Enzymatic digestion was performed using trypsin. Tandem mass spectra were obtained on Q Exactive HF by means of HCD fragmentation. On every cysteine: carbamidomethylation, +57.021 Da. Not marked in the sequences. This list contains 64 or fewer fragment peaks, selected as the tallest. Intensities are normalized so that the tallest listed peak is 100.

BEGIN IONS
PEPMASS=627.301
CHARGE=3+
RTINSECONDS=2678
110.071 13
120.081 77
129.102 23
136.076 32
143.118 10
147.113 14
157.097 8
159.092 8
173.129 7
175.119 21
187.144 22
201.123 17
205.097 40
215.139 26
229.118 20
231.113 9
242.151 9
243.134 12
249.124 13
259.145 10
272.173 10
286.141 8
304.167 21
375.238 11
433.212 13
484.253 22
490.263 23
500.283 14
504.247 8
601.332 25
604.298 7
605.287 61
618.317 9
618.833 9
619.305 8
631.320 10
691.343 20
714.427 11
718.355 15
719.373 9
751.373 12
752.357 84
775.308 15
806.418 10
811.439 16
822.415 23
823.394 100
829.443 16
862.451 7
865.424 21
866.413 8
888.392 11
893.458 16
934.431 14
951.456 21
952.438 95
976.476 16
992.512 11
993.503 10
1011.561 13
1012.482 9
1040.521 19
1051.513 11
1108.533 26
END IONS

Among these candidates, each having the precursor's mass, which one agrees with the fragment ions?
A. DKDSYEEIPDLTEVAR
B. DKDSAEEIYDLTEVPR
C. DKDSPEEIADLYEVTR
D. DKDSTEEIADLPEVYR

Candidate B. The number of matched b and y ions is 1 for A, 9 for B, 2 for C and 1 for D.

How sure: 99%
Interpreted peaks: 175.119 = y1 +R, 272.173 = y2 +P, 500.283 = y4 +EV, 601.332 = y5 +T, 714.427 = y6 +L, 829.443 = y7 +D, 992.512 = y8 +Y, 775.308 = b7, 888.392 = b8 +I, 811.439 = y7-H2O, 752.357 = y13-H2O++, 136.076 = immonium Y